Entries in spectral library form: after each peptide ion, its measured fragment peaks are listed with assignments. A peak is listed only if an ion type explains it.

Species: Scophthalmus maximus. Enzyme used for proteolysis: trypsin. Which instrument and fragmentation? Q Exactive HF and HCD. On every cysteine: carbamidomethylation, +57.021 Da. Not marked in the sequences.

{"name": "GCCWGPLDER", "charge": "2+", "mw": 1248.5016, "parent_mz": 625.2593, "peaks": [[1032.458, 486, "y(8)"], [872.426, 606, "y(7)"], [686.346, 999, "y(6)"], [629.325, 382, "y(5)"], [516.731, 63, "y(8)++"], [419.188, 77, "y(3)"], [378.090, 214, "b(3)"], [347.117, 74, "int(CW)"], [319.122, 143, "int(CW-CO)"], [304.161, 338, "y(2)"], [218.059, 263, "b(2)"], [190.064, 83, "a(2)"], [175.119, 125, "y(1)"], [159.091, 50, "imm(W)"], [133.043, 289, "imm(C(cam))"]]}
P(correct): 99%

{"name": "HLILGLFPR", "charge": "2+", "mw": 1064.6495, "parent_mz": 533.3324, "peaks": [[928.598, 374, "y(8)"], [815.514, 999, "y(7)"], [702.430, 425, "y(6)"], [589.345, 208, "y(5)"], [524.329, 52, "parent-H2O++"], [477.322, 33, "b(4)"], [364.234, 144, "b(3)"], [346.224, 159, "b(3)-H2O"], [272.171, 41, "y(2)"], [255.145, 75, "y(2)-NH3"], [251.150, 684, "b(2)"], [223.155, 543, "a(2)"], [175.119, 85, "y(1)"], [120.081, 211, "imm(F)"], [110.071, 642, "imm(H)"]]}
P(correct): 99%